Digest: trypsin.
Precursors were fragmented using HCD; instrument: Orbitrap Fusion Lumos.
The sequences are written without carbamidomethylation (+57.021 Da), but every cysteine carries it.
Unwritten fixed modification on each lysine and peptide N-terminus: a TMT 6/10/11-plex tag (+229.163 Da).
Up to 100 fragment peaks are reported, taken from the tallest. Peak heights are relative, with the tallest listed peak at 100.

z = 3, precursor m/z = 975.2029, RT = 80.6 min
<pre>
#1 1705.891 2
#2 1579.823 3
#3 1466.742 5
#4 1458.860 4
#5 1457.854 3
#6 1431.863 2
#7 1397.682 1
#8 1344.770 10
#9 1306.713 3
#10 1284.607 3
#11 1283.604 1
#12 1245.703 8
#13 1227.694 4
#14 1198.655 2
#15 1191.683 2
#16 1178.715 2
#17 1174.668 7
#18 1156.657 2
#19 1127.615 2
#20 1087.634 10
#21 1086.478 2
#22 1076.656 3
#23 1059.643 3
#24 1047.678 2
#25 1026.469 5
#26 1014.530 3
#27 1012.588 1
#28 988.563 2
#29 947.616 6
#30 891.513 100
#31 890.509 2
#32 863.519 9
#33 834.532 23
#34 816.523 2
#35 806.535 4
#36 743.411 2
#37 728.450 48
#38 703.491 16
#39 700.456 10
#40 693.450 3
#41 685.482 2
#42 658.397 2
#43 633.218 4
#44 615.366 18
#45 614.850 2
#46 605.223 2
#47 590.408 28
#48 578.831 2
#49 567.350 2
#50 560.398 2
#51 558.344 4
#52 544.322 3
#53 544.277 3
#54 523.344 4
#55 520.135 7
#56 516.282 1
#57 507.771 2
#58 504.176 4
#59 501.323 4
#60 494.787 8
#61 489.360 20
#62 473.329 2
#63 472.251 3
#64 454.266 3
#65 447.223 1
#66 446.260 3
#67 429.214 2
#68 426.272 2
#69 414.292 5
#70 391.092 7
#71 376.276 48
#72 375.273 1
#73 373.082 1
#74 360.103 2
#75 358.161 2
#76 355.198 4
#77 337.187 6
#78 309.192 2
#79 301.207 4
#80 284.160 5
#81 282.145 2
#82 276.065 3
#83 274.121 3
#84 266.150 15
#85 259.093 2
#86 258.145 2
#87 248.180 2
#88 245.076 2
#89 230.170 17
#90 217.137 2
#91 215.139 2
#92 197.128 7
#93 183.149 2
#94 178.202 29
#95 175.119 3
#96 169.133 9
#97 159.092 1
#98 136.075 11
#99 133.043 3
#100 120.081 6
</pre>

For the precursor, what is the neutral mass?
2922.587 Da, obtained as 3 × (m/z − 1.00728).

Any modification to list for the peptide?
None to report.

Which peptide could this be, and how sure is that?
* ALSGGLYPVSAVLCDDEIMLTIK, probability 99%

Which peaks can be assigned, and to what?
y1+ (376.276), y2+ (489.360), y3+ (590.408), y4+ (703.491), y5+ (834.532), y6+ (947.616), y7+ (1076.656), y8+ (1191.683), y9+ (1306.713), y10+ (1466.742), y11+ (1579.823), b1+ (301.207), b2+ (414.292), b3+ (501.323), b4+ (558.344), b5+ (615.366), b6+ (728.450), b7+ (891.513), b8+ (988.563), b9+ (1087.634), b10+ (1174.668), b11+ (1245.703), b12+ (1344.770), b13+ (1457.854), y4-H2O+ (685.482), y5-H2O+ (816.523), b10-H2O+ (1156.657), b11-H2O+ (1227.694), a3+ (473.329), a6+ (700.456), a7+ (863.519), a9+ (1059.643), internal-PV-CO (169.133), internal-PV (197.128), internal-LT (215.139), internal-DE (245.076), internal-LSG (258.145), internal-PVS-H2O (266.150), internal-LC (274.121), internal-CD (276.065), internal-PVS (284.160), internal-PVSA (355.198), internal-DEI (358.161), internal-DDE (360.103), internal-CDD (391.092), internal-YPVS (447.223), internal-PVSAV (454.266), internal-LCDD (504.176), internal-CDDE (520.135), internal-PVSAVL (567.350), C(cam) immonium (133.043), Y immonium (136.075), intact tag (230.170), b13+ M+1 (1458.860)

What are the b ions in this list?
b1, b2, b3, b4, b5, b6, b7, b8, b9, b10, b11, b12 and b13.